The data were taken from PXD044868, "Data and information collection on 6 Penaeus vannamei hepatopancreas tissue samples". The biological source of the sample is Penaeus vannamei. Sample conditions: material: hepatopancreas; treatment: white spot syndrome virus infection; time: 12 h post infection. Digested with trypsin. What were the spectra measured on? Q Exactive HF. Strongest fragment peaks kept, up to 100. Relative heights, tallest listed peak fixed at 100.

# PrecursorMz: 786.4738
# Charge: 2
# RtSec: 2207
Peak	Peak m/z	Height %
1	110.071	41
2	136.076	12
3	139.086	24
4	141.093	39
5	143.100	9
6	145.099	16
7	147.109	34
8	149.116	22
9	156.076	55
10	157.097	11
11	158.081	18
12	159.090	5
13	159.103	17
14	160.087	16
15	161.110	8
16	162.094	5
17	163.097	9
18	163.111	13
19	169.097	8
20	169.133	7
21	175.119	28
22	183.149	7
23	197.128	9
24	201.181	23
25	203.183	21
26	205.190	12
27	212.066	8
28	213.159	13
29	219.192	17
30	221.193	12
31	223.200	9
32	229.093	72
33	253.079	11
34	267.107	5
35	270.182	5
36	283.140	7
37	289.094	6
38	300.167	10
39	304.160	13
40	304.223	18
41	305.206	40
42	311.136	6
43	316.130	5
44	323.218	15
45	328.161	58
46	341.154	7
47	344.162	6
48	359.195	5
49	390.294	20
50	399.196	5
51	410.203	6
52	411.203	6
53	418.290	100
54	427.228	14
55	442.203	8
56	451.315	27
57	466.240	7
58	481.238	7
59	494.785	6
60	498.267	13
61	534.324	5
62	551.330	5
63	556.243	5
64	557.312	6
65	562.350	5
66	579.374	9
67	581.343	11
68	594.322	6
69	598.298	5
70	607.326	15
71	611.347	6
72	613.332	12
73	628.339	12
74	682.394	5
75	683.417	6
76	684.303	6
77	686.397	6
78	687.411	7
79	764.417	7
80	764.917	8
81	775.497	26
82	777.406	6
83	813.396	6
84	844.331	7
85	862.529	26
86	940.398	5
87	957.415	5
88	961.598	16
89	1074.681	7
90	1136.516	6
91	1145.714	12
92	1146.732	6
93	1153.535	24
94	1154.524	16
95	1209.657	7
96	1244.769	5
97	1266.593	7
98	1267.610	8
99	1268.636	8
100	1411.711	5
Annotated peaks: 229.09 b2; 328.16 b3; 451.32 y1; 862.53 y5; 775.50 y4; 961.60 y6; 427.23 b4; 498.27 b5; 1145.71 y8; 300.17 a3; 579.37 y2; 212.07 b2-NH3; 481.24 b5-NH3; 1074.68 y7; 611.35 b6; 594.32 b6-NH3; 410.20 b4-NH3; 311.14 b3-NH3; 1244.77 y9; 270.18 int. VVA; 562.35 y2-NH3
Peptide call: NNVVAIVSPVQK[+304.2054]
Confidence in the match: firm, 99%
Formula: C63[13C]7H122N19[15N]O20; Error: -1.2 ppm; Bond coverage: 9 of 11; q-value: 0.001; Species: Penaeus vannamei; Order taken from the database: P9-V10